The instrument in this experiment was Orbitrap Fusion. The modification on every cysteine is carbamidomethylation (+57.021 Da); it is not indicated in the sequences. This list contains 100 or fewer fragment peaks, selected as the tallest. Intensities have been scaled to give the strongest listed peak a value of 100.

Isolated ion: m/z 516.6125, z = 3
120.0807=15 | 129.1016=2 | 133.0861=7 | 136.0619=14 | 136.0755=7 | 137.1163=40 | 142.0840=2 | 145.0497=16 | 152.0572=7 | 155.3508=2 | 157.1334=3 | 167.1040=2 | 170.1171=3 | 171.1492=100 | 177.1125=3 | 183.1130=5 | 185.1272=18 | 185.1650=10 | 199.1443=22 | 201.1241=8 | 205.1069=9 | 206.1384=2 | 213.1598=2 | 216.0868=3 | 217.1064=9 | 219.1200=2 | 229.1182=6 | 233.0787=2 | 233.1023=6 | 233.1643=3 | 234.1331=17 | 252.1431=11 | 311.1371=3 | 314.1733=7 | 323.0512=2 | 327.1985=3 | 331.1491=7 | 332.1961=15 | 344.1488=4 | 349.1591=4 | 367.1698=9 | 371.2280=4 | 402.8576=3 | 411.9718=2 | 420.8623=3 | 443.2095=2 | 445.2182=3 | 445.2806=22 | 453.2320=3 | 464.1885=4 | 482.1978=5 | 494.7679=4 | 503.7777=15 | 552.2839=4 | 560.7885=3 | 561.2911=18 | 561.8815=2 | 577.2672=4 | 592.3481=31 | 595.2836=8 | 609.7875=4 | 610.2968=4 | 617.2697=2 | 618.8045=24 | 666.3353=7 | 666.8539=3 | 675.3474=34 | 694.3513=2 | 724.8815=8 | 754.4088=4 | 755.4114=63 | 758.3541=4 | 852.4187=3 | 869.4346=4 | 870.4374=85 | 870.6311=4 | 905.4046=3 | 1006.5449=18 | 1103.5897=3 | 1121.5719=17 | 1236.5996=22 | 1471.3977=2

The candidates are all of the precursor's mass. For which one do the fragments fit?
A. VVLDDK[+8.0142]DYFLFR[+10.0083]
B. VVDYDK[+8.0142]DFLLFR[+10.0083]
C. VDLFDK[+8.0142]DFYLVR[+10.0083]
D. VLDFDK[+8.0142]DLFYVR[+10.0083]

Which one? A, VVLDDK[+8.0142]DYFLFR[+10.0083]. In terms of matched b and y ions, the counts are 16 for A, 9 for B, 3 for C and 3 for D.

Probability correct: 0.99
Labelled peaks: 185.1272: y1 | 332.1961: y2 | 445.2806: y3 | 592.3481: y4 | 755.4114: y5 | 870.4374: y6 | 1006.5449: y7 | 503.7777: y7²⁺ | 1121.5719: y8 | 561.2911: y8²⁺ | 1236.5996: y9 | 618.8045: y9²⁺ | 675.3474: y10²⁺ | 724.8815: y11²⁺ | 199.1443: b2 | 552.2839: b9²⁺ | 494.7679: y7-H2O²⁺ | 610.2968: y9-NH3²⁺ | 666.3353: y10-H2O²⁺ | 171.1492: a2 | 185.1650: internal VL-CO | 201.1241: internal LD-CO | 213.1598: internal VL | 229.1182: internal LD | 252.1431: internal DK[+8.0142] | 311.1371: internal YF | 344.1488: internal LDD | 367.1698: internal DDK[+8.0142] | 443.2095: internal VLDD | 482.1978: internal DDK[+8.0142]D | 120.0807: Imm-F | 136.0755: Imm-Y